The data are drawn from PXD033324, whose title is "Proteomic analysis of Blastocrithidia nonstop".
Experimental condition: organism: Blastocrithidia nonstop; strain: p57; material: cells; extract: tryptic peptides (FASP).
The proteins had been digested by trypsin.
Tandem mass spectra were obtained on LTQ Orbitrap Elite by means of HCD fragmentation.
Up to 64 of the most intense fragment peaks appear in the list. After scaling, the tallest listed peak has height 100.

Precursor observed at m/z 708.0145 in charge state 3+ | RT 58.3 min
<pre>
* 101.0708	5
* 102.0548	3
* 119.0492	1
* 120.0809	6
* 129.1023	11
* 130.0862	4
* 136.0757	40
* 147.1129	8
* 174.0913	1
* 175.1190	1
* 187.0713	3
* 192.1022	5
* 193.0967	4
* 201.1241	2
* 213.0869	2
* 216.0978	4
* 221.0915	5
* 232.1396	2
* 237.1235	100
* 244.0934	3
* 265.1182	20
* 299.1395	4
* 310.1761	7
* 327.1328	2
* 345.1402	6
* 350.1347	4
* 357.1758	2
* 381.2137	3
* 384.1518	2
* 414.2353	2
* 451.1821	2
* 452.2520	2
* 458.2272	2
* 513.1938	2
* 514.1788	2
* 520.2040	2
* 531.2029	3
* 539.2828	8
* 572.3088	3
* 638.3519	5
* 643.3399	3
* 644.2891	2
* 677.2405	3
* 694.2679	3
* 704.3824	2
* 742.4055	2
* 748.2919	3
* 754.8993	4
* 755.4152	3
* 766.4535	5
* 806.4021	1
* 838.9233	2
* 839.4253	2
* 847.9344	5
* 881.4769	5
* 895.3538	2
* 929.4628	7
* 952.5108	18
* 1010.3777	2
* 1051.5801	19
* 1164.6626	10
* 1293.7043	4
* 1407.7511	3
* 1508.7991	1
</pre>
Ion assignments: 147.1129 [y1] | 310.1761 [y2] | 381.2137 [y3] | 452.2520 [y4] | 539.2828 [y5] | 638.3519 [y6] | 766.4535 [y7] | 1293.7043 [y12] | 1407.7511 [y13] | 704.3824 [y13 2+] | 1508.7991 [y14] | 754.8993 [y14 2+] | 847.9344 [y16 2+] | 929.4628 [y17 2+] | 265.1182 [b2] | 129.1023 [y1-H2O] | 130.0862 [y1-NH3] | 838.9233 [y16-H2O 2+] | 839.4253 [y16-NH3 2+] | 237.1235 [a2] | 187.0713 [int GE] | 193.0967 [int YG-CO] | 216.0978 [int TN] | 221.0915 [int YG] | 299.1395 [int YY-CO] | 327.1328 [int YY] | 345.1402 [int ETN] | 350.1347 [int YGE] | 451.1821 [int YGET] | 102.0548 [E immonium] | 136.0757 [Y immonium]
Match: TYYGETNDIVAEKVSAAYK
Reliability: 0.99
Alternatives: none close
Modifications: none | Formula: C95H144N22O33 | Theoretical neutral mass: 2121.0266 Da | Mass error: -2.3 ppm | Share of listed intensity explained: 69% | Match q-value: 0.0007 | Observed mass: 2121.022 Da | Stretches of unproven order: T1-Y2, G4-E5, D8-E12